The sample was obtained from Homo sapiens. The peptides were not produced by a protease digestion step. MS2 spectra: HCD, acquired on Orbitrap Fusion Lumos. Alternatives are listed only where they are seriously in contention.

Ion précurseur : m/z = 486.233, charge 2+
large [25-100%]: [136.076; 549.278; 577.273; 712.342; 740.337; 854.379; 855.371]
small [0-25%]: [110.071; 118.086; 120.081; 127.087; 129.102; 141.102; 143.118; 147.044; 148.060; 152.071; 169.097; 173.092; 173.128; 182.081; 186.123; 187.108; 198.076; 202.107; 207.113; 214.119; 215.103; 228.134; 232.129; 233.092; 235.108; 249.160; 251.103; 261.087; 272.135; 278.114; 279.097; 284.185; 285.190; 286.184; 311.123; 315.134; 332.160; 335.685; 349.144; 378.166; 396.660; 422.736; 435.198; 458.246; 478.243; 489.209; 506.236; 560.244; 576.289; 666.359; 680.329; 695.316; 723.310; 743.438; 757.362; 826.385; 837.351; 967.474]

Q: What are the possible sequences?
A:
* RDYAAYNV (confidence 99%)

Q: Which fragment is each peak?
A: 118.086 = y_1, 136.076 = imm. Y, 207.113 = internal YA-CO, 214.119 = y_2-H2O, 215.103 = y_2-NH3, 232.129 = y_2, 235.108 = internal YA, 251.103 = internal DY-CO, 272.135 = b_2, 278.114 = internal YN, 279.097 = internal DY, 378.166 = y_3-NH3, 435.198 = b_3, 478.243 = a_4, 489.209 = b_4-NH3, 506.236 = b_4, 549.278 = a_5, 560.244 = b_5-NH3, 577.273 = b_5, 712.342 = a_6, 723.310 = b_6-NH3, 740.337 = b_6, 826.385 = a_7, 837.351 = b_7-NH3, 854.379 = b_7

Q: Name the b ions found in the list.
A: b2, b3, b4, b5, b6 and b7.